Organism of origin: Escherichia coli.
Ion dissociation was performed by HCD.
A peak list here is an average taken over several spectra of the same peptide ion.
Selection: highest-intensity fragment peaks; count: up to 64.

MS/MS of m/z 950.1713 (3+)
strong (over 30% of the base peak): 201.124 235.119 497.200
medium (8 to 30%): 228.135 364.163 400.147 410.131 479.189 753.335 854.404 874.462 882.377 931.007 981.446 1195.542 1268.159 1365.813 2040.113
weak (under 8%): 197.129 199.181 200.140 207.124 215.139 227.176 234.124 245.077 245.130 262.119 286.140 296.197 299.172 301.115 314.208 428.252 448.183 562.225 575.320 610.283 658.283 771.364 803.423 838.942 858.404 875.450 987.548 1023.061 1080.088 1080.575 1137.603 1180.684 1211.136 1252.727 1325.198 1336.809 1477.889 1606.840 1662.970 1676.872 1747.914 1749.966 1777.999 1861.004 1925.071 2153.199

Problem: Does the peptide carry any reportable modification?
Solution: No, nothing to report.

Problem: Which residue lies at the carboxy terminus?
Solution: It is aspartate (D).

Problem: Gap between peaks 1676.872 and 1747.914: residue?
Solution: Difference 71.042, in line with alanine (A) (residue mass 71.037).

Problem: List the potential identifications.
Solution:
1) TVINFDNAIIAAGSRPIQLPFIPHED - near certain

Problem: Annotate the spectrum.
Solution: 497.200: y_4 | 201.124: b_2 | 235.119: internal PH | 400.147: y_3 | 228.135: internal IN | 854.404: y_7 | 931.007: y_17++ | 479.189: y_4-H2O | 364.163: internal PHE | 874.462: y_16++ | 1268.159: y_23++ | 1137.603: y_21++ | 1080.575: y_20++ isotope | 987.548: y_18++ | 227.176: internal II | 1211.136: y_22++ | 314.208: b_3 | 207.124: internal PH-CO | 199.181: internal II-CO | 1080.088: y_20++ | 1747.914: y_16 | 610.283: y_5 | 428.252: b_4 | 838.942: y_15++ | 245.130: internal PF | 245.077: y_2-H2O | 262.119: internal NF | 1861.004: y_17 | 803.423: y_14++ | 301.115: internal DNA | 234.124: internal NF-CO | 858.404: b_8-NH3 | 200.140: internal IN-CO | 1676.872: y_15 | 1023.061: y_19++ | 575.320: b_5 | 299.172: internal NAI | 448.183: internal FDNA | 296.197: b_3-H2O

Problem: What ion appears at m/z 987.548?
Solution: For m/z 987.548, the assignment is y_18++: the last 18 residues (IIAAGSRPIQLPFIPHED), charge 2+.

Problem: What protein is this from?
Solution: Dihydrolipoyl dehydrogenase (lpdA, P0A9P0), residues 134 to 159.